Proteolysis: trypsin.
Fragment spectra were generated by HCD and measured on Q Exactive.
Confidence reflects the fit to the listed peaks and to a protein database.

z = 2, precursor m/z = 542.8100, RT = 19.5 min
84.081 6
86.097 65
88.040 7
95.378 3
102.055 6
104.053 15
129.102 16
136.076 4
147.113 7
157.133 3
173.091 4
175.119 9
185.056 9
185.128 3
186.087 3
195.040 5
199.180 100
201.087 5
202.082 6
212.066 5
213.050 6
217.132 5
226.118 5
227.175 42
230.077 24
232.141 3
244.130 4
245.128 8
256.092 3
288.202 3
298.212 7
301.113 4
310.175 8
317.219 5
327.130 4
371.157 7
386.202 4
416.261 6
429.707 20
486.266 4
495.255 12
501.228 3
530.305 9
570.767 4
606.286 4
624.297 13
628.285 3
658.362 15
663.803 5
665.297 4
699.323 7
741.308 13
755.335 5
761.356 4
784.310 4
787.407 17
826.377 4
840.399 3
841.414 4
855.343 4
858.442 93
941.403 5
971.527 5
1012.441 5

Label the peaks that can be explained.
199.18 -> a2, 858.44 -> y8, 86.10 -> immonium L/I, 227.18 -> b2, 787.41 -> y7, 658.36 -> y6, 530.31 -> y5, 175.12 -> y1, 298.21 -> b3, 102.06 -> immonium E, 416.26 -> y4, 971.53 -> y9, 201.09 -> int. AE, 486.27 -> y9 2+, 841.41 -> y8-NH3, 173.09 -> int. AE-CO, 185.13 -> int. IA, 157.13 -> int. IA-CO, 288.20 -> y2

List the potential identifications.
IIAEQNGAIR
Confidence: 99%
Further peaks fit a co-eluting peptide: DNAADKADAMEGQYK (3+), giving 147.11 -> y1, 230.08 -> b2, 301.11 -> b3, 310.18 -> y2, 495.26 -> y4, 624.30 -> y5, 755.34 -> y6, 826.38 -> y7, 941.40 -> y8, 1012.44 -> y9